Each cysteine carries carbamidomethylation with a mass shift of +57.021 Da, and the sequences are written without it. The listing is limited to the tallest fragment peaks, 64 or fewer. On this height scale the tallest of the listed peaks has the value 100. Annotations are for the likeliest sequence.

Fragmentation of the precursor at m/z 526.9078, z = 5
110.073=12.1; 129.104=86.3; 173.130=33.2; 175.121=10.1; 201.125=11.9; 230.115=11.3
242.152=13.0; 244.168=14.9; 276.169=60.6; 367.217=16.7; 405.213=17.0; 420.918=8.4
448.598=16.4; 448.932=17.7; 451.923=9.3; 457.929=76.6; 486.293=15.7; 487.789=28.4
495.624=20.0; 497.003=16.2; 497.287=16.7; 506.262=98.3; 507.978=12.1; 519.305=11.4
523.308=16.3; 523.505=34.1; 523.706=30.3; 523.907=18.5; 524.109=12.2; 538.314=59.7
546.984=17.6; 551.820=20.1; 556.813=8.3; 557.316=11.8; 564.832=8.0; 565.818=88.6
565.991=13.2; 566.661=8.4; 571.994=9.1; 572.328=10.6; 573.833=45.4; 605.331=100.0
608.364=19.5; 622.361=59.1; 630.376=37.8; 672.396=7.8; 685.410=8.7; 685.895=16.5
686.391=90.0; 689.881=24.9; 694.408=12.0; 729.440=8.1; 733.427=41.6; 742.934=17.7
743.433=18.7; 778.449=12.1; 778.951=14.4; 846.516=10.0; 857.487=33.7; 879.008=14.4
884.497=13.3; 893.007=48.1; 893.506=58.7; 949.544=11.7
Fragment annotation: y1 +R 175.12, y2 +T 276.17, y3 +E 405.21, y4 +T 506.26, y5 +V 605.33, y6 +K 733.43, y6++ 367.22, y7 +I 846.52, y9++ +GA 487.79, y10++ +T 538.31, y11++ +A 573.83, y12++ +I 630.38, y13++ +Q 694.41, b8++ 497.29, b9++ +H 565.82, b10++ +I 622.36, b11++ +Q 686.39, b11+++ 457.93, b12++ +I 742.93, b12+++ 495.62, b13++ +A 778.45, b13+++ 519.31, b15++ +TG 857.49, b15+++ 571.99, b16++ +A 893.01, b17++ +I 949.54, y11-H2O++ 564.83, y13-NH3++ 685.90, y16-H2O++ 879.01, b9-H2O++ 556.81, b16-NH3++ 884.50, prec-H2O^5 523.31, prec-NH3^5 523.51, internal VT-CO 173.13, internal VT 201.13, internal ATG 230.12, internal IQ 242.15, imm(H) 110.07, prec-NH3^5 M+1 523.71, prec-NH3^5 M+2 523.91, prec-NH3^5 M+3 524.11, b15+++ M+1 572.33, b12++ M+1 743.43, b13++ M+1 778.95, b16++ M+1 893.51
Interpretation: ESTLRRLHHIQIATGAIKVTETR
Estimated confidence: 99%
Mods: none | Precursor error: +9.5 ppm | Source protein: BMP/retinoic acid-inducible neural-specific protein 2 (BRINP2, Q9C0B6) | Location: 206-228 | Taxon: Homo sapiens | Observed mass: 2629.503 Da

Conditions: organism=Homo sapiens. Digestion protease: trypsin. For these spectra the fragmentation method was HCD.